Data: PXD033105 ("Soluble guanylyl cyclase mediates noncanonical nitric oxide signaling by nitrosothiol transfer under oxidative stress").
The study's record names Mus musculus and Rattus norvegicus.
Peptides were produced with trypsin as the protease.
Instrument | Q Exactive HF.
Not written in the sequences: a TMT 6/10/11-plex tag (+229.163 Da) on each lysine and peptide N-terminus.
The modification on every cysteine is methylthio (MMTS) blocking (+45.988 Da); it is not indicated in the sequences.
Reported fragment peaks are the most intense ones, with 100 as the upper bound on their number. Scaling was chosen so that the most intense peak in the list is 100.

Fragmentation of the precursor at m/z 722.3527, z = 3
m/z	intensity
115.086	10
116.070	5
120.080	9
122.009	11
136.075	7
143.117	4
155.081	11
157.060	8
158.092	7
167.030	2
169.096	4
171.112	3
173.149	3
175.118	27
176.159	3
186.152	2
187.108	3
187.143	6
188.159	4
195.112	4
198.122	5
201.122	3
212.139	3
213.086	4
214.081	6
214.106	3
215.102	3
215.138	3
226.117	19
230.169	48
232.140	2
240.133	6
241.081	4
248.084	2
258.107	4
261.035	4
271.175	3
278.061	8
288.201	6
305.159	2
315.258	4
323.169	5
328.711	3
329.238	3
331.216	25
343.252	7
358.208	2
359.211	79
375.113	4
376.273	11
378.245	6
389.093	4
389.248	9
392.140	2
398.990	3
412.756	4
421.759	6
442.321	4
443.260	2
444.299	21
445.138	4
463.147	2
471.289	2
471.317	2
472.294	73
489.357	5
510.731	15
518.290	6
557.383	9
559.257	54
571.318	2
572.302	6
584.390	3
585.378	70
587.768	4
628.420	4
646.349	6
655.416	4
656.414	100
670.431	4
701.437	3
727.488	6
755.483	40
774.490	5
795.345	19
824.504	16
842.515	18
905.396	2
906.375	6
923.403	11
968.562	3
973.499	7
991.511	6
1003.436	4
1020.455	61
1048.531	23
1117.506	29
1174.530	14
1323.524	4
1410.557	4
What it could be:
1) EIIAVSCGPPQCQETIR [99%]
Modified residues: only the fixed ones | Molecular formula: C87[13C]4H154N23[15N]O28S4 | Theoretical neutral mass: 2164.0352 Da | Precursor mass error: +0.5 ppm | Cleavages seen: 16 of 16 | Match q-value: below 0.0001 | Species: Rattus norvegicus | Neutral mass: 2164.036 Da | Order taken from the database: none
Fragment assignments:
m/z 143.117: internal AV-28
m/z 155.081: internal GP
m/z 158.092: y1-17
m/z 169.096: internal VS-18
m/z 171.112: internal AV
m/z 175.118: y1
m/z 187.108: internal VS
m/z 187.143: internal TI-28
m/z 195.112: internal PP
m/z 198.122: internal PQ-28
m/z 215.138: internal TI
m/z 226.117: internal PQ
m/z 230.169: tag ion
m/z 258.107: internal QE
m/z 271.175: y2-17
m/z 278.061: internal QC
m/z 288.201: y2
m/z 323.169: internal PPQ
m/z 331.216: a1
m/z 359.211: b1
m/z 375.113: internal PQC
m/z 389.248: y3
m/z 444.299: a2
m/z 472.294: b2
m/z 510.731: y8(2+)
m/z 518.290: y4
m/z 557.383: a3
m/z 559.257: y9(2+)
m/z 585.378: b3
m/z 587.768: y10(2+)
m/z 628.420: a4
m/z 646.349: y5
m/z 656.414: b4
m/z 727.488: a5
m/z 755.483: b5
m/z 795.345: y6
m/z 824.504: b6-18
m/z 842.515: b6
m/z 905.396: y7-18
m/z 906.375: y7-17
m/z 923.403: y7
m/z 973.499: b7-18
m/z 991.511: b7
m/z 1003.436: y8-17
m/z 1020.455: y8
m/z 1048.531: b8
m/z 1117.506: y9
m/z 1174.530: y10
m/z 1323.524: y11
m/z 1410.557: y12